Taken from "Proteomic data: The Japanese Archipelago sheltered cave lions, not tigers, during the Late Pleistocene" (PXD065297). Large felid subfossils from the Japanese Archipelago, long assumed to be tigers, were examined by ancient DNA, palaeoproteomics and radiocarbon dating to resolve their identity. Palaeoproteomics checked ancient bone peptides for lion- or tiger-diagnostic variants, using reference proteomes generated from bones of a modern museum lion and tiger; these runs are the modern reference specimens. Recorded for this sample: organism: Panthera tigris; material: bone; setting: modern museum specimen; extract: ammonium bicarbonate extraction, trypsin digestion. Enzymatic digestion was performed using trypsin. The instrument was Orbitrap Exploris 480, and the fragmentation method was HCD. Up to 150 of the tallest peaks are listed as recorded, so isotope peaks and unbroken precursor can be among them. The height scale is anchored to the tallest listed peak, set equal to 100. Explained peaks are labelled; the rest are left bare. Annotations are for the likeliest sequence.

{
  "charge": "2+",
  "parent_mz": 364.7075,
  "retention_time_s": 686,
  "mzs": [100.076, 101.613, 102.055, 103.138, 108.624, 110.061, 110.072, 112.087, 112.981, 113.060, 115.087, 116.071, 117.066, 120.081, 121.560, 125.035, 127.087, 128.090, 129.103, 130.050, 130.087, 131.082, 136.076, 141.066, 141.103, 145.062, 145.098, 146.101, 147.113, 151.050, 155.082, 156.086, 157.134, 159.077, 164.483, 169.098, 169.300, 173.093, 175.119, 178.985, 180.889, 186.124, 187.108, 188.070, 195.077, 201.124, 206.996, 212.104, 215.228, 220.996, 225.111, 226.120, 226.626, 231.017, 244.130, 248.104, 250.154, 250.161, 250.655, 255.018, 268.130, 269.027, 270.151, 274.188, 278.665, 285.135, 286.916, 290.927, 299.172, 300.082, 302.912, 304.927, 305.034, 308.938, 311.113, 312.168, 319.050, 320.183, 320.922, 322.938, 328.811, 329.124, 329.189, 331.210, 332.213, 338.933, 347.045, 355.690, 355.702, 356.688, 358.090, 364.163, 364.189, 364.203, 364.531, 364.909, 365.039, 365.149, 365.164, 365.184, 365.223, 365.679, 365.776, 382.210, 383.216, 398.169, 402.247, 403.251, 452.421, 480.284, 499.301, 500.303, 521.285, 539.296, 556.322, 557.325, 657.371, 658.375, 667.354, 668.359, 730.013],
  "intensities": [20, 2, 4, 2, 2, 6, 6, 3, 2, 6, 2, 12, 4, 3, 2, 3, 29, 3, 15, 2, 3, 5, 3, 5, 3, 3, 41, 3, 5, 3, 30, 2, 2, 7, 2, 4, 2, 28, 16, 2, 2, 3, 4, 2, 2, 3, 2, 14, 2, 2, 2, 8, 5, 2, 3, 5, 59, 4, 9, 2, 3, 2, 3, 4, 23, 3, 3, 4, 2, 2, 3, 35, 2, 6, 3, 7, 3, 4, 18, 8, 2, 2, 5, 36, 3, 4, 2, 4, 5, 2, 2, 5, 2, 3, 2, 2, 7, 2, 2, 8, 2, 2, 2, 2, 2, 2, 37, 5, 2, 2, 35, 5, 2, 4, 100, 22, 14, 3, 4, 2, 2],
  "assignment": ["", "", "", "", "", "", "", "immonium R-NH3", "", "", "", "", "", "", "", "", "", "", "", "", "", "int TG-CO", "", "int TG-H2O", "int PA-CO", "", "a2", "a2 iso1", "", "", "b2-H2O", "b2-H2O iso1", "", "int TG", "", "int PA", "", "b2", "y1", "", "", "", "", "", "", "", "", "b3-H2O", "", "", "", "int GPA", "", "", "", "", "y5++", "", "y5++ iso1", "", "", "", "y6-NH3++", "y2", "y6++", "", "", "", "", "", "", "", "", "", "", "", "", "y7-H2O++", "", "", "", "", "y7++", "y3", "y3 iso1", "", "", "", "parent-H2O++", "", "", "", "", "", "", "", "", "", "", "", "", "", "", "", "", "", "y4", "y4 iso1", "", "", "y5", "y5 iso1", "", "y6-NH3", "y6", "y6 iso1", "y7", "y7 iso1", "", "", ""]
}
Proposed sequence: ATGPAGVR
Conf.: high
Elemental formula: C30H53N11O10
Calculated monoisotopic mass: 727.3977 Da
Share of listed intensity explained: 59%
Order not fixed by the main ion series: none